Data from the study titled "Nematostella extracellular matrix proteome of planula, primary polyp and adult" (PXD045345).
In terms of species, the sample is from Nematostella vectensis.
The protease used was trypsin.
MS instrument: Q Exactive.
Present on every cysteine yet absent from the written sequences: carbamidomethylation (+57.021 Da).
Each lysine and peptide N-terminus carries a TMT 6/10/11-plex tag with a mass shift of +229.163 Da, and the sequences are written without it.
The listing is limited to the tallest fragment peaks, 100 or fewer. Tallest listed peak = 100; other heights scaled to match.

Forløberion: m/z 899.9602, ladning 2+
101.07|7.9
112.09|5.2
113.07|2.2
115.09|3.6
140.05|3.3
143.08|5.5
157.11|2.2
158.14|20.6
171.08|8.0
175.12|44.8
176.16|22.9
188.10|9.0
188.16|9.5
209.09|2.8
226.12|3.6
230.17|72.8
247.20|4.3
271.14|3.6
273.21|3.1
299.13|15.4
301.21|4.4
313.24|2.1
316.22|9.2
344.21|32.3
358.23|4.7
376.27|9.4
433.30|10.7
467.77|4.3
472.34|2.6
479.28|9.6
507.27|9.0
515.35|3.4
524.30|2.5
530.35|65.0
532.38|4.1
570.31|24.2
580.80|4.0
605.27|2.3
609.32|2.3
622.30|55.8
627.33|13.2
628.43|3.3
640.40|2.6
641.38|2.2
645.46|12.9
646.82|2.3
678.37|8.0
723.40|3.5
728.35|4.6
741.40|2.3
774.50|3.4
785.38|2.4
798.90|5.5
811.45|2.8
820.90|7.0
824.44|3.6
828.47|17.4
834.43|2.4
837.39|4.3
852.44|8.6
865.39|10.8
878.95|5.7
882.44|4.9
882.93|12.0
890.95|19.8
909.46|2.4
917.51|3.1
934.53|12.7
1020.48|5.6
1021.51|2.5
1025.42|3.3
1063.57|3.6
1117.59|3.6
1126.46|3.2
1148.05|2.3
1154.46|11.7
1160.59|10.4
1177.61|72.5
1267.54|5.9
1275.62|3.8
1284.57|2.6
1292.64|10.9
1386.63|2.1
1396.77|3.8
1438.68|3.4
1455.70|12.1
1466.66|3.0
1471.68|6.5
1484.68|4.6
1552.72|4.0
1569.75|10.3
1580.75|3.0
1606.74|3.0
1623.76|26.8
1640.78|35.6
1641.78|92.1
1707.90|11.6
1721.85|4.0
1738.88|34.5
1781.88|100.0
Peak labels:
y1: 175.12
y2: 532.38
y3: 645.46
y4: 774.50
y5: 934.53
y5 2+: 467.77
y6: 1063.57
y7: 1177.61
y8: 1292.64
y8 2+: 646.82
y9: 1455.70
y9 2+: 728.35
b1: 344.21
b2: 507.27
b3: 622.30
b5: 865.39
b6: 1025.42
b7: 1154.46
b8: 1267.54
y1-H2O: 157.11
y2-NH3: 515.35
y3-NH3: 628.43
y5-NH3: 917.51
y7-NH3: 1160.59
y7-NH3 2+: 580.80
y8-NH3: 1275.62
y9-NH3: 1438.68
b3-NH3: 605.27
a1: 316.22
a2: 479.28
a5: 837.39
a7: 1126.46
precursor-H2O 2+: 890.95
R-NH3 immonium: 112.09
cleaved tag: 230.17
Candidates:
#1 NYDNECELKR (high, 99%)
Mods: only the fixed ones
Formula: C70[13C]8H125N19[15N]2O25S
Backbone bonds with an ion: 9 of 9
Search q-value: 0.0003
Order not fixed by the main ion series: none